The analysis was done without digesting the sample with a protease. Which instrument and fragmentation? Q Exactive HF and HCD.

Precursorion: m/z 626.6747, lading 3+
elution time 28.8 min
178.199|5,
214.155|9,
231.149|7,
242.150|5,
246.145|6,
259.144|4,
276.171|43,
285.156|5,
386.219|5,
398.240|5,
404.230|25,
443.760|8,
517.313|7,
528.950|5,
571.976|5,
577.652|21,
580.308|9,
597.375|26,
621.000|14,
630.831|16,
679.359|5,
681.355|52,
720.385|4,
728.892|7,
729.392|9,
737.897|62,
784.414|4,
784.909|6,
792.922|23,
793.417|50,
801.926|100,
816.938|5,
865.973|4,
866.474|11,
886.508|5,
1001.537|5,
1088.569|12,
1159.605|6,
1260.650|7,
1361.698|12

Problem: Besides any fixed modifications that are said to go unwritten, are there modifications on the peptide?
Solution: No, none.

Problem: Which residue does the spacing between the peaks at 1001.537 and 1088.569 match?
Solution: The gap is 87.032, which matches serine (S), residue mass 87.032.

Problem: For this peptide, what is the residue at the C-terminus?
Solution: Residue: glutamine (Q).

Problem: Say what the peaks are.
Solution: {"y2 +VQ": 246.15, "y7": 886.51, "y7²⁺": 443.76, "y8 +D": 1001.54, "y9 +S": 1088.57, "y10 +A": 1159.61, "y10²⁺": 580.31, "y11 +T": 1260.65, "y11²⁺": 630.83, "y12 +T": 1361.70, "y12²⁺": 681.36, "y13²⁺ +I": 737.90, "y14²⁺ +Q": 801.93, "y15²⁺ +K": 865.97, "y15³⁺": 577.65, "b2 +FK": 276.17, "b3 +Q": 404.23, "b4 +I": 517.31, "b14²⁺": 816.94, "b15²⁺ +V": 866.47, "y13-H2O²⁺": 728.89, "y14-H2O²⁺": 792.92, "y14-NH3²⁺": 793.42, "b2-NH3": 259.14, "b3-H2O": 386.22, "b12-H2O²⁺": 679.36, "prec-NH3³⁺": 621.00, "internal QI-CO": 214.16, "internal QI": 242.15, "y13-H2O²⁺ M+1": 729.39}

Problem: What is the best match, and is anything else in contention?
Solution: FKQITTASDNLRKEVQ (confidence 99%)